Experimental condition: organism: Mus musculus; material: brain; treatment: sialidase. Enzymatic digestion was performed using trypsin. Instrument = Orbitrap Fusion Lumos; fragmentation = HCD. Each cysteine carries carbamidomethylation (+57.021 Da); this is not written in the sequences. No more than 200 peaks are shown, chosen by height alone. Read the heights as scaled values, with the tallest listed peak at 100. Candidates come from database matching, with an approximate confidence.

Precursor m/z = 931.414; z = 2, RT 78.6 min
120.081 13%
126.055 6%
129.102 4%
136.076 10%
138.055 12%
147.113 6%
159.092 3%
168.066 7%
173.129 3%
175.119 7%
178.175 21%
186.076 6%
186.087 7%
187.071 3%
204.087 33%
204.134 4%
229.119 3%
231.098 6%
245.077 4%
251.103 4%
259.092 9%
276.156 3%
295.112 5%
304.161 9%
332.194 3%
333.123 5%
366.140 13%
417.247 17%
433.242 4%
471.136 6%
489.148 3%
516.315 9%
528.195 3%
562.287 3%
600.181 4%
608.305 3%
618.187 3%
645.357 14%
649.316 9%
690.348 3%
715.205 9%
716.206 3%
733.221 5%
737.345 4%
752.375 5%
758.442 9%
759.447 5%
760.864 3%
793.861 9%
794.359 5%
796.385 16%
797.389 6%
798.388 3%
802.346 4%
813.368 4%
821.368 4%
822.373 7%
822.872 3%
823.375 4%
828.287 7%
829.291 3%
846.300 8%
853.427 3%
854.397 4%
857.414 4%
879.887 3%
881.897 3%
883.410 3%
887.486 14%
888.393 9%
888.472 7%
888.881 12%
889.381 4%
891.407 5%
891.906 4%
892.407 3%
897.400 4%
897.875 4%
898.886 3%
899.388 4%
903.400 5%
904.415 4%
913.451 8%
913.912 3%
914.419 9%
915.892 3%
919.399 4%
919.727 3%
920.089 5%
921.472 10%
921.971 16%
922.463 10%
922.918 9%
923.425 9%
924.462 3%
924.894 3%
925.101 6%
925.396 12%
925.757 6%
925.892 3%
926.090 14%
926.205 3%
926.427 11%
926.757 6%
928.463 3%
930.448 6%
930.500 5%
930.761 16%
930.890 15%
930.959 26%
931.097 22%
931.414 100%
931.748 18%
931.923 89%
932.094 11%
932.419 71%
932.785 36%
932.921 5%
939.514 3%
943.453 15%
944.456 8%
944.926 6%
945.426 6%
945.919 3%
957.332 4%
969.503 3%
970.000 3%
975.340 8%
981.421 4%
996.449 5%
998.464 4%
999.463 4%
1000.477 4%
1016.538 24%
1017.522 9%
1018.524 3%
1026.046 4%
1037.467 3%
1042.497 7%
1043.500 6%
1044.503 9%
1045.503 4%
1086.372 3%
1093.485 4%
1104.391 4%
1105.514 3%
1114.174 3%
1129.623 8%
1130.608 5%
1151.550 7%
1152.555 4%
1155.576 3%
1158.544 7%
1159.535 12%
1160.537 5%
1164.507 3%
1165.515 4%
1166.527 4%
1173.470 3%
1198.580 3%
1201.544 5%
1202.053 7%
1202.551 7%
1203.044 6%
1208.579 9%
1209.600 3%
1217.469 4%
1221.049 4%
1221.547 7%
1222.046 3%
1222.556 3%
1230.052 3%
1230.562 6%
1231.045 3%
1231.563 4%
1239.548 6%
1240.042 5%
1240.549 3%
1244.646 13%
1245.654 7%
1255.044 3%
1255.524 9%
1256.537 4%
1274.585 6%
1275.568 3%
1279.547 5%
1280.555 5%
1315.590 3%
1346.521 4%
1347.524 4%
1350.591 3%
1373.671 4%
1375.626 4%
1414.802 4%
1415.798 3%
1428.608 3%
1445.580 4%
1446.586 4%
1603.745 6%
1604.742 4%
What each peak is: 175.119 is y1+ | 304.161 is y2+ | 417.247 is y3+ | 516.315 is y4+ | 645.357 is y5+ | 758.442 is y6+ | 887.486 is y7+ | 1016.538 is y8+ | 1129.623 is y9+ | 1244.646 is y10+ | 1373.671 is y11+ | 1603.745 is y13+ | 259.092 is b2+ | 489.148 is b4+ | 618.187 is b5+ | 733.221 is b6+ | 846.300 is b7+ | 975.340 is b8+ | 1104.391 is b9+ | 1217.469 is b10+ | 1346.521 is b11+ | 1445.580 is b12+ | 793.861 is y13-NH3++ | 471.136 is b4-H2O+ | 600.181 is b5-H2O+ | 715.205 is b6-H2O+ | 828.287 is b7-H2O+ | 957.332 is b8-H2O+ | 1086.372 is b9-H2O+ | 231.098 is a2+ | 922.918 is precursor-NH3++ | 931.414 is precursor++ | 716.206 is b6-H2O+ M+1 | 759.447 is y6+ M+1 | 794.359 is y13-NH3++ M+1 | 829.291 is b7-H2O+ M+1 | 923.425 is precursor-NH3++ M+1 | 931.923 is precursor++ M+1 | 932.419 is precursor++ M+2 | 932.921 is precursor++ M+3 | 1245.654 is y10+ M+1 | 1347.524 is b11+ M+1 | 1446.586 is b12+ M+1 | 1604.742 is y13+ M+1
Putative peptide: EEDDEDLEELEVLER, probability 99%
Mods: none | Formula: C76H120N18O36 | Backbone bonds with an ion: 12 of 14 | Protein: Reticulon-4 (Rtn4, Q99P72) | Location: 44-58 | Species: Mus musculus